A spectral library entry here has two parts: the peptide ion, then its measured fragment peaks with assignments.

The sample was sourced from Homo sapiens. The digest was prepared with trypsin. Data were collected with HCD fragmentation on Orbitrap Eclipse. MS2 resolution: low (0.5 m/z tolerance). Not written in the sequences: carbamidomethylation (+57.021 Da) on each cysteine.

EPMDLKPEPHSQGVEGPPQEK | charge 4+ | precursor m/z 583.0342
(119.99, 0.151)
(129.14, 0.110) y1-H2O
(133.07, 0.424)
(169.22, 0.078)
(226.07, 0.111)
(227.22, 0.072)
(234.17, 0.081)
(247.00, 0.091)
(284.09, 0.093)
(292.10, 0.099)
(299.95, 0.202)
(300.86, 0.150)
(323.15, 0.090)
(336.15, 0.118)
(336.92, 0.170)
(369.09, 0.093)
(380.00, 0.090)
(393.75, 0.099)
(395.60, 0.070)
(404.07, 0.081) y3
(407.56, 0.072)
(414.91, 0.106)
(421.82, 0.069)
(455.13, 0.333) b4-H2O
(456.15, 0.133) b4-H2O isotope
(458.09, 0.086)
(466.94, 0.156)
(470.51, 0.169)
(471.40, 0.097)
(472.90, 0.080)
(483.33, 0.075) y4-H2O
(485.35, 0.083)
(501.14, 0.691) y4
(507.19, 0.148)
(516.26, 0.104)
(525.48, 0.117)
(540.15, 0.120)
(547.44, 0.119)
(568.19, 0.099)
(569.34, 0.086)
(571.49, 0.123)
(576.87, 0.070)
(585.27, 0.075)
(588.63, 0.075)
(594.99, 0.071)
(598.33, 0.265) y5
(599.25, 0.126) y5 isotope
(600.32, 1.000)
(601.34, 0.201)
(606.31, 0.092)
(609.40, 0.201)
(610.28, 0.115)
(612.68, 0.083)
(623.06, 0.076)
(626.35, 0.110)
(639.45, 0.207)
(642.49, 0.107)
(655.27, 0.328) y6
(656.48, 0.189)
(658.16, 0.099)
(662.50, 0.088)
(673.22, 0.186)
(677.82, 0.133)
(680.28, 0.085)
(685.01, 0.071)
(692.60, 0.085)
(695.78, 0.121)
(699.46, 0.425)
(700.45, 0.214)
(714.78, 0.524)
(715.39, 0.352)
(716.18, 0.183)
(751.25, 0.471)
(752.10, 0.090)
(753.21, 0.079)
(761.52, 0.084)
(765.52, 0.240)
(768.36, 0.178)
(770.62, 0.078)
(784.47, 0.310) y7
(785.66, 0.196) y7 isotope
(788.44, 0.372)
(789.38, 0.089)
(799.78, 0.093)
(804.08, 0.073)
(825.37, 0.069)
(828.66, 0.097)
(829.37, 0.077)
(832.41, 0.142)
(838.99, 0.091)
(857.64, 0.169)
(859.32, 0.085)
(889.64, 0.501)
(890.43, 0.148)
(923.53, 0.147)
(924.29, 0.122)
(940.65, 0.112) y9 or b8
(960.49, 0.074)
(1018.63, 0.075) b19-H2O 2+
(1049.58, 0.236)
Match confidence: very high, 99%

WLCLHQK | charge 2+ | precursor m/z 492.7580
(84.13, 0.219)
(86.00, 1.000) L/I immonium
(87.07, 0.122)
(88.01, 0.138)
(101.02, 0.126)
(110.01, 0.105) H immonium
(120.08, 0.278)
(127.10, 0.108)
(129.12, 0.207)
(130.10, 0.177)
(132.09, 0.097)
(133.00, 0.108)
(136.06, 0.237)
(143.11, 0.275)
(147.09, 0.281) y1
(155.14, 0.158)
(157.10, 0.275)
(159.11, 0.402)
(170.05, 0.168)
(171.07, 0.080)
(175.11, 0.235)
(185.21, 0.305)
(187.09, 0.372)
(191.06, 0.111)
(199.15, 0.098)
(200.25, 0.122)
(212.13, 0.117)
(213.06, 0.093)
(215.17, 0.087)
(217.12, 0.153)
(226.15, 0.092)
(227.14, 0.094)
(234.09, 0.211)
(255.12, 0.222)
(258.19, 0.173)
(272.10, 0.401) a2
(275.21, 0.132) y2
(297.28, 0.145)
(298.21, 0.102)
(300.24, 0.097) b2
(307.11, 0.089)
(362.91, 0.084)
(366.27, 0.124)
(371.71, 0.424)
(372.37, 0.202)
(380.32, 0.081)
(383.18, 0.118)
(391.29, 0.196)
(392.16, 0.083)
(396.30, 0.188)
(400.27, 0.293)
(401.20, 0.095)
(406.02, 0.081)
(407.11, 0.082)
(409.08, 0.100)
(411.22, 0.106)
(412.23, 0.207) y3
(418.29, 0.097)
(425.25, 0.094)
(444.01, 0.123)
(445.23, 0.135)
(451.60, 0.135)
(460.22, 0.096) b3
(462.05, 0.089)
(466.49, 0.111)
(467.87, 0.080)
(470.14, 0.101)
(475.30, 0.750)
(476.31, 0.234)
(483.35, 0.080)
(484.15, 0.273)
(484.80, 0.133)
(488.16, 0.086)
(525.30, 0.139) y4
(531.35, 0.085)
(539.26, 0.089)
(541.51, 0.134)
(555.35, 0.085) b4-H2O
(573.14, 0.177)
(583.43, 0.156)
(588.41, 0.123)
(613.38, 0.094)
(645.39, 0.408)
(646.38, 0.096)
(672.34, 0.104)
(673.48, 0.106)
(685.48, 0.422) y5
(686.57, 0.153) y5 isotope
(700.36, 0.094)
(742.47, 0.169)
(743.43, 0.082)
(765.44, 0.184)
(771.48, 0.257)
(773.52, 0.157)
(781.44, 0.102)
(798.49, 0.243) y6
(799.46, 0.588)
(800.50, 0.229)
(870.56, 0.287)
(871.55, 0.114)
Match confidence: very high, 99%

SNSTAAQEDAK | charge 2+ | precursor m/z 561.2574
(83.98, 0.508)
(86.18, 0.233)
(87.03, 0.118)
(88.04, 0.153)
(101.93, 0.159)
(110.12, 0.506)
(115.01, 0.172)
(129.09, 0.839) y1-H2O
(130.11, 0.202)
(147.14, 0.387) y1
(157.04, 0.341)
(167.12, 0.137)
(170.98, 0.128)
(174.17, 0.295) a2
(185.10, 0.223) b2-NH3
(199.12, 0.124)
(202.07, 0.655) b2
(213.10, 0.123)
(218.18, 0.294) y2
(234.12, 0.174)
(244.02, 0.156)
(249.05, 0.395)
(258.15, 0.159)
(262.15, 0.253)
(267.17, 0.653)
(268.12, 0.133)
(271.16, 0.155) b3-H2O
(272.21, 0.678) b3-NH3
(273.27, 0.195)
(276.23, 0.141)
(289.14, 0.187) b3
(298.18, 0.148)
(316.19, 0.181) y3-NH3
(327.11, 0.131)
(329.08, 0.114)
(331.24, 0.131) y6 2+
(337.13, 0.135)
(344.22, 0.126)
(354.01, 0.131)
(355.13, 0.193)
(373.28, 0.231)
(375.19, 0.118)
(382.18, 0.115)
(392.18, 0.169)
(397.16, 0.156)
(398.18, 0.158)
(408.22, 0.126)
(415.22, 0.125)
(416.19, 0.125)
(419.48, 0.178)
(428.13, 0.724)
(433.22, 0.114)
(444.23, 0.201) b5-NH3 or y4-H2O
(455.94, 0.124)
(458.17, 0.118)
(462.28, 0.177) y4
(483.31, 0.150)
(486.53, 0.138)
(495.18, 0.175)
(500.97, 0.140)
(508.15, 0.121)
(512.42, 0.177)
(520.68, 0.132)
(525.56, 0.246)
(526.31, 0.136)
(529.27, 0.143)
(530.21, 0.155)
(534.13, 0.132)
(542.42, 0.147)
(543.47, 0.716)
(544.42, 0.121)
(551.67, 0.260)
(552.45, 0.686) prec-H2O 2+
(553.40, 0.129)
(573.49, 0.120)
(590.28, 0.323) y5
(591.28, 0.140) y5 isotope
(619.37, 0.179)
(626.55, 0.160)
(661.38, 0.514) y6
(662.36, 0.221) y6 isotope
(725.28, 0.114)
(726.38, 0.121)
(732.45, 1.000) y7
(733.35, 0.234) y7 isotope
(774.31, 0.123)
(792.35, 0.268)
(793.47, 0.148)
(833.47, 0.411) y8
(834.56, 0.137) y8 isotope
(855.39, 0.301)
(856.48, 0.147)
(879.39, 0.139)
(903.37, 0.140)
(919.27, 0.199)
(920.50, 0.531) y9
(921.54, 0.414)
(922.55, 0.126)
(984.41, 0.161)
(991.42, 0.155)
Match confidence: very high, 99%

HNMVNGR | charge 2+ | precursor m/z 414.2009
(70.02, 0.113)
(72.04, 0.042) V immonium
(84.03, 0.116)
(86.14, 0.038)
(101.04, 0.058)
(102.08, 0.037)
(110.03, 1.000)
(111.14, 0.053)
(112.06, 0.053)
(113.05, 0.031)
(115.05, 0.040)
(120.04, 0.511)
(121.03, 0.039)
(129.10, 0.137)
(130.06, 0.080)
(136.08, 0.169)
(147.09, 0.058)
(155.04, 0.058)
(158.16, 0.086) y1-NH3
(165.06, 0.195)
(166.11, 0.068)
(175.17, 0.164) y1
(191.12, 0.057)
(192.16, 0.041)
(202.03, 0.035)
(207.11, 0.101)
(215.18, 0.032) y2-NH3
(217.03, 0.030)
(218.02, 0.037)
(225.10, 0.081)
(226.13, 0.033)
(232.17, 0.132) y2
(235.07, 0.090) b2-NH3
(244.20, 0.033)
(246.14, 0.045)
(247.10, 0.145)
(248.09, 0.054)
(252.15, 0.176) b2
(253.13, 0.117)
(254.12, 0.033)
(262.12, 0.039)
(265.08, 0.121)
(266.09, 0.038)
(272.23, 0.097)
(275.14, 0.090)
(280.12, 0.039)
(289.19, 0.111)
(291.23, 0.054)
(304.19, 0.035)
(308.30, 0.070)
(312.15, 0.037)
(319.23, 0.052)
(329.19, 0.084) y3-NH3
(331.97, 0.052)
(332.74, 0.034)
(340.84, 0.034)
(343.10, 0.040)
(346.23, 0.060) y3
(349.15, 0.056)
(354.20, 0.031)
(356.23, 0.036)
(357.87, 0.057)
(365.16, 0.053) b3-H2O
(366.11, 0.030)
(400.31, 0.033)
(403.27, 0.033)
(404.41, 0.041)
(405.55, 0.087)
(406.28, 0.340)
(407.18, 0.043)
(433.27, 0.058)
(434.17, 0.040)
(445.27, 0.079) y4
(446.09, 0.030) y4 isotope
(457.24, 0.061)
(461.15, 0.040)
(462.20, 0.031)
(468.26, 0.036)
(477.22, 0.077)
(503.11, 0.034)
(514.29, 0.032)
(520.33, 0.481)
(521.26, 0.103)
(534.29, 0.193)
(535.43, 0.087)
(571.29, 0.033)
(572.29, 0.046)
(574.37, 0.064)
(575.35, 0.045)
(576.30, 0.202) y5
(577.31, 0.105)
(586.32, 0.031)
(654.41, 0.036)
(673.32, 0.070) y6-NH3
(674.37, 0.030) y6-NH3 isotope
(680.39, 0.157)
(681.29, 0.063)
(690.41, 0.324) y6
(691.35, 0.130) y6 isotope
(701.25, 0.030)
Match confidence: very high, 99%

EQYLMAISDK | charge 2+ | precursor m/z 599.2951
(86.01, 0.574) L/I immonium
(101.08, 0.109)
(102.03, 0.172) a1
(110.04, 0.128)
(120.13, 0.234)
(129.02, 0.335)
(136.04, 0.588) Y immonium
(147.14, 0.538) y1
(157.16, 0.130)
(159.04, 0.139)
(167.10, 0.144)
(175.02, 0.092)
(183.17, 0.191)
(185.27, 0.093)
(186.97, 0.116)
(188.03, 0.088)
(189.04, 0.091)
(200.12, 0.115)
(201.16, 0.111)
(211.95, 0.091)
(213.02, 0.076)
(227.08, 0.086)
(229.20, 0.133)
(240.10, 0.366) b2-H2O
(241.00, 0.162)
(243.28, 0.080)
(246.18, 0.094)
(249.28, 0.093)
(258.13, 0.108) b2
(262.15, 0.103) y2
(276.13, 0.075)
(277.07, 0.129)
(310.06, 0.075)
(315.30, 0.107)
(316.20, 0.102)
(321.19, 0.172)
(330.89, 0.147)
(349.25, 0.303) y3
(375.17, 0.130)
(381.00, 0.076)
(403.18, 0.479) b3-H2O
(404.15, 0.115)
(418.14, 0.117)
(427.25, 0.105)
(428.92, 0.075)
(433.31, 0.086)
(436.59, 0.135)
(437.27, 0.184)
(438.27, 0.105)
(445.13, 0.085)
(446.16, 0.093)
(446.97, 0.082)
(448.42, 0.076)
(450.28, 0.078)
(452.26, 0.101)
(462.22, 0.210) y4
(463.32, 0.115)
(484.66, 0.110)
(488.67, 0.120)
(499.03, 0.085)
(500.99, 0.080)
(510.41, 0.091)
(516.24, 0.177) b4-H2O
(517.34, 0.122)
(519.37, 0.132)
(525.69, 0.202)
(526.48, 0.096)
(533.34, 0.545) y5
(534.31, 0.191) b4
(536.39, 0.255)
(538.91, 0.096)
(550.34, 0.094)
(560.27, 0.093)
(577.49, 0.084)
(589.56, 0.140)
(590.54, 0.076)
(634.36, 0.077)
(637.34, 0.256)
(639.46, 0.079)
(644.27, 0.130)
(645.50, 0.083)
(660.45, 0.167)
(661.43, 0.088)
(664.35, 1.000) y6
(665.38, 0.219)
(672.28, 0.305)
(673.14, 0.098)
(738.56, 0.093)
(759.32, 0.171)
(777.40, 0.468) y7
(778.50, 0.164) y7 isotope
(781.53, 0.090)
(789.44, 0.101)
(797.49, 0.112)
(825.43, 0.195)
(826.52, 0.087)
(870.33, 0.094)
(940.60, 0.515) y8
(941.50, 0.190) y8 isotope
(969.60, 0.138)
Match confidence: very high, 99%